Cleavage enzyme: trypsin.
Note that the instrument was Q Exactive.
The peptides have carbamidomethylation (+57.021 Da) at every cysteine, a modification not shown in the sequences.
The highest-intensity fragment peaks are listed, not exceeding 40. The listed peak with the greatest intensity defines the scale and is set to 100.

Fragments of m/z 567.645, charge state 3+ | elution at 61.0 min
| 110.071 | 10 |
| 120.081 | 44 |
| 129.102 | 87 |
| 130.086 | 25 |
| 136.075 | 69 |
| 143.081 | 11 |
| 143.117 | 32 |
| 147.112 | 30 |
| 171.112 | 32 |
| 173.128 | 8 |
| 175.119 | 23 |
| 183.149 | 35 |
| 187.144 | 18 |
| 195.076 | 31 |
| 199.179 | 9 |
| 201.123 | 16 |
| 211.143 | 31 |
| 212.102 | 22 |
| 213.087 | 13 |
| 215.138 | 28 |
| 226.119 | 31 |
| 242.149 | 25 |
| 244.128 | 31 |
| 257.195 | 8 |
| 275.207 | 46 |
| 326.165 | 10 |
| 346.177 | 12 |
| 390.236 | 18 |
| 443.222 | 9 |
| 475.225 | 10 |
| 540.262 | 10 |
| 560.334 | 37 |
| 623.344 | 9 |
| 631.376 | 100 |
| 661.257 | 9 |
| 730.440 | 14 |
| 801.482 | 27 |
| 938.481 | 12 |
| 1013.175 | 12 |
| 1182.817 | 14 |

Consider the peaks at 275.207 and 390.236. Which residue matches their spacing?
With a residue mass of 115.027, aspartate (D) matches the gap of 115.029.

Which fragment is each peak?
y1 at 147.112; y2 at 275.207; y3 at 390.236; y5 at 560.334; y6 at 631.376; y7 at 730.440; y8 at 801.482; b2 at 212.102; y1-H2O at 129.102; y1-NH3 at 130.086; y2-H2O at 257.195; b2-NH3 at 195.076; int(AA) at 143.081; int(AV-CO) at 143.117; int(AV) at 171.112; int(SL-CO) at 173.128; int(PI-CO) at 183.149; int(SL) at 201.123; int(PI) at 211.143; int(PD) at 213.087; int(AVA) at 242.149; int(DK) at 244.128; Y immonium at 136.075

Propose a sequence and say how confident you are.
1. NPDPIYSLAVAAVDKK (99%)

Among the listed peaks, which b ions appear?
b2.

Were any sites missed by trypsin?
Missed sites: 1, after K15.

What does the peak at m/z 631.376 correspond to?
The peak at m/z 631.376 belongs to y6, i.e. the last 6 residues (AAVDKK), charge 1+.

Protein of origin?
Elongation factor G (HMPREF9195_01723, A0AA87TE98, Treponema medium), residues 395 to 410.